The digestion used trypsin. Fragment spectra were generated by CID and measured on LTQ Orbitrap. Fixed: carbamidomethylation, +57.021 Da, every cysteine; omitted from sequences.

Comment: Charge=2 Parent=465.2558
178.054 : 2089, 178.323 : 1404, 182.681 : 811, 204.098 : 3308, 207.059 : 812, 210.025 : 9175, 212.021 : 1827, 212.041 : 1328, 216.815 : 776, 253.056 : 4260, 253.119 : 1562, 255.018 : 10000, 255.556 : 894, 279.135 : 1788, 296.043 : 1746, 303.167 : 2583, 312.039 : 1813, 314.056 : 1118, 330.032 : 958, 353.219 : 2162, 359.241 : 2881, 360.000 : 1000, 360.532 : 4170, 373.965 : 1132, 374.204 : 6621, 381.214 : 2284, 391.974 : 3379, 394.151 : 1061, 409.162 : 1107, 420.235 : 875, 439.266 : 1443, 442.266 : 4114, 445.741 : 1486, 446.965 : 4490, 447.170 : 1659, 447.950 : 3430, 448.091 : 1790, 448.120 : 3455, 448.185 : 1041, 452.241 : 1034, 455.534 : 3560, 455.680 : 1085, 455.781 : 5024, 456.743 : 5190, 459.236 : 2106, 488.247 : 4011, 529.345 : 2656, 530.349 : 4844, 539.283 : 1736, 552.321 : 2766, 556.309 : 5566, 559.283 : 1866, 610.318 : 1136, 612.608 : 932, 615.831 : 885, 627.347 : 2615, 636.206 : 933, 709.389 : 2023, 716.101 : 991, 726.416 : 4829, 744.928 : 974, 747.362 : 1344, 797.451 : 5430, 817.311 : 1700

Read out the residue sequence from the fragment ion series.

The precursor is at m/z 465.2558, its charge is 2+, and its neutral mass is 928.497 Da.

Here is the y series, read from the C-terminus and starting from water plus a proton (19.018):
y2 204.098: +185.080 = perhaps A + N, or G + Q (order unknown)
y3 303.167: +99.069 = V
y4 374.204: +71.037 = A
y5 488.247: +114.043 = N
y6 559.283: +71.036 = A
Last y ion to whole peptide (MH+): 370.22 = a gap that this step does not resolve

b ladder from the N-terminus, baseline proton = 1.007:
b? 442.266: +441.259 = a gap that this step does not resolve
b? 556.309: +114.043 = N
b? 627.347: +71.038 = A
b? 726.416: +99.069 = V
b? 797.451: +71.035 = A
Between the last b ion and the whole peptide (MH+ - H2O): 114.04 = N

So far the sequence reads [gap 370.22]ANAVAN, with masses in place of the unread parts.

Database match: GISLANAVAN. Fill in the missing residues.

The gap of 370.22 is GISL, calculated 370.222.
Whole peptide: calculated 928.498 Da, measured 928.497.

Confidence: 99%
Ions assigned: 204.098 -> y2, 303.167 -> y3, 374.204 -> y4, 488.247 -> y5, 559.283 -> y6, 442.266 -> b5, 556.309 -> b6, 627.347 -> b7, 726.416 -> b8, 797.451 -> b9, 353.219 -> b4-18, 539.283 -> b6-17, 610.318 -> b7-17, 709.389 -> b8-17, 456.743 -> precursor-17^2+